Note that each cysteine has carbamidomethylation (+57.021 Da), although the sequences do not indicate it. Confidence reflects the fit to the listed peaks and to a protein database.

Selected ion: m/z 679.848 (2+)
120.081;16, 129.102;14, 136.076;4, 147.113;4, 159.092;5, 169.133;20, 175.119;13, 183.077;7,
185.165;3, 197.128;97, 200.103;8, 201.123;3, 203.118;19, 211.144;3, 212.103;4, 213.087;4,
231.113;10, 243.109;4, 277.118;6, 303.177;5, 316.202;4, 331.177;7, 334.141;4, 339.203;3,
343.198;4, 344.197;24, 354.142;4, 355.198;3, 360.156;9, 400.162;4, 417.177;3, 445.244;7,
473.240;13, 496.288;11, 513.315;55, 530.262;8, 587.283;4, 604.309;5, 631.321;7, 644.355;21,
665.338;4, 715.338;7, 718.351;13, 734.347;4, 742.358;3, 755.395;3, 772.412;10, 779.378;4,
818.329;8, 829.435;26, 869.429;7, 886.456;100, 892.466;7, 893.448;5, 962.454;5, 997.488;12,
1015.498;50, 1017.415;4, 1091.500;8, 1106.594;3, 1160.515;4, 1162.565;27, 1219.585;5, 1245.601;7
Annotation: immonium F = 120.081; a2 = 169.133; y1 = 175.119; b2 = 197.128; PL internal = 211.144; GGQ internal = 243.109; FE internal = 277.118; y2 = 303.177; a3 = 316.202; GFE internal = 334.141; PLQ internal = 339.203; b3 = 344.197; a4 = 445.244; b4 = 473.240; y4-NH3 = 496.288; y4 = 513.315; b5 = 530.262; b6 = 587.283; y5 = 644.355; b7 = 715.338; y6 = 772.412; y7 = 829.435; y8-NH3 = 869.429; y8 = 886.456; y9-H2O = 997.488; y9 = 1015.498; y10 = 1162.565; y11 = 1219.585
Assignment: [Delta:H(2)C(2)]-IGFEGGQMPLQR
Confidence in the match: 90%
Matched intensity: 72%
Protein match: Large ribosomal subunit protein uL15 (rplO, A5FN02)
Stretches of unproven order: P9-L10

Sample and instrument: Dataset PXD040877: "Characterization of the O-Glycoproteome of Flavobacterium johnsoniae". Taxonomy: Flavobacterium johnsoniae UW101. Conditions of this sample: strain: UW101; extract: SDS-PAGE gel bands, trypsin digest. The protein sample was treated with trypsin for digestion. The instrument was Orbitrap Fusion Lumos.